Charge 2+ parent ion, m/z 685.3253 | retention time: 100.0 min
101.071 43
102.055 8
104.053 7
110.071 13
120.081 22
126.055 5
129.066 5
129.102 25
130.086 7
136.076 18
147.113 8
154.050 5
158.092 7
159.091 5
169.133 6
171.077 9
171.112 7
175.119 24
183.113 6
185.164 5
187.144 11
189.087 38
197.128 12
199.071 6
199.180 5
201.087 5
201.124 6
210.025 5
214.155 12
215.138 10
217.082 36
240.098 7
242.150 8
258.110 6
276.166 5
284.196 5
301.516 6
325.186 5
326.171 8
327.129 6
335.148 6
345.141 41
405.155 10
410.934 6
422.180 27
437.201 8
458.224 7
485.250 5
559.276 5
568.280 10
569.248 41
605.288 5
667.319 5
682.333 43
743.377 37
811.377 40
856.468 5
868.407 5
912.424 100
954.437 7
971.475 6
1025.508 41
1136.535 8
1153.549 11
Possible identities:
1. SEQLTELFSC(+57.02)R	99%
PTMs: carbamidomethylation on C10; Matched intensity: 69%; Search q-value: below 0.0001; Residues whose order the peaks leave open: S1-E2
Peak annotations:
175.119: y1 +R
335.148: y2 +C(+57.02)
422.180: y3 +S
569.248: y4 +F
682.333: y5 +L
811.377: y6 +E
912.424: y7 +T
1025.508: y8 +L
217.082: b2 +SE
345.141: b3 +Q
458.224: b4 +L
559.276: b5 +T
158.092: y1-NH3
405.155: y3-NH3
1136.535: y9-NH3
568.280: y9-H2O++
199.071: b2-H2O
327.129: b3-H2O
189.087: a2
187.144: LT-CO internal
197.128: LT-H2O internal
214.155: QL-CO internal
215.138: LT internal
240.098: EQ-H2O internal
242.150: QL internal
258.110: EQ internal
101.071: immonium Q
102.055: immonium E
120.081: immonium F

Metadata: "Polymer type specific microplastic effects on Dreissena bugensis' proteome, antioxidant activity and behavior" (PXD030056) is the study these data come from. Material from Dreissena rostriformis bugensis was analysed. Experimental condition: material: digestive gland. Digestion was done with trypsin. The mass spectrometer used for acquisition was Q Exactive HF-X.